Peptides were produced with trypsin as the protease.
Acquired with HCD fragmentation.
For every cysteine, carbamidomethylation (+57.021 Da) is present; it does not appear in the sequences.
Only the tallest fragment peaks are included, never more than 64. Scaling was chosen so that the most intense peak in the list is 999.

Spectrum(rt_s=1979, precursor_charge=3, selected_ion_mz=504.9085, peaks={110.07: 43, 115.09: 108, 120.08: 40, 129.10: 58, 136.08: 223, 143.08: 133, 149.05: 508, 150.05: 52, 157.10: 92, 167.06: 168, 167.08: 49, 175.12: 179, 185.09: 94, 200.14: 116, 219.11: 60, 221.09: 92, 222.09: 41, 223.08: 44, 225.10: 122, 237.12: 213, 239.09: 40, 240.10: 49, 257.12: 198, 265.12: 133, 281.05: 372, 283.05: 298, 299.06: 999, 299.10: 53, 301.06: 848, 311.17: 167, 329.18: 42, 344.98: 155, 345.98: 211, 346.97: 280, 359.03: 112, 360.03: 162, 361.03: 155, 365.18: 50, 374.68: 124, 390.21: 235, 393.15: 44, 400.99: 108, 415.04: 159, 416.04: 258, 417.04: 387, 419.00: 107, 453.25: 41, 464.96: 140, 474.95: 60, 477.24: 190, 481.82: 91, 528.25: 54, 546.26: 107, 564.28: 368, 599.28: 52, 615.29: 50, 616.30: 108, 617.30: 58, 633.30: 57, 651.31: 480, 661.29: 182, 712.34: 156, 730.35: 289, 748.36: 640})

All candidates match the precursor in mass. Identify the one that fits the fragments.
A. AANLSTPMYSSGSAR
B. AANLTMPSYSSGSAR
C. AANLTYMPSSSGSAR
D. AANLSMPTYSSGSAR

Answer: C
Ion types: b and y; matched: 6 for A, 6 for B, 9 for C and 6 for D.

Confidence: 0.99
Annotated peaks: 115.09: a2; 136.08: imm Y; 143.08: b2; 175.12: y1; 240.10: b3-NH3; 257.12: b3; 311.17: int(NLT-H2O); 329.18: int(NLT); 374.68: y8++; 390.21: y4; 453.25: b5-H2O; 477.24: y5; 546.26: y6-H2O; 564.28: y6; 616.30: b6-H2O; 617.30: b6-NH3; 633.30: y7-H2O; 651.31: y7; 712.34: y14-H2O++; 730.35: y8-H2O; 748.36: y8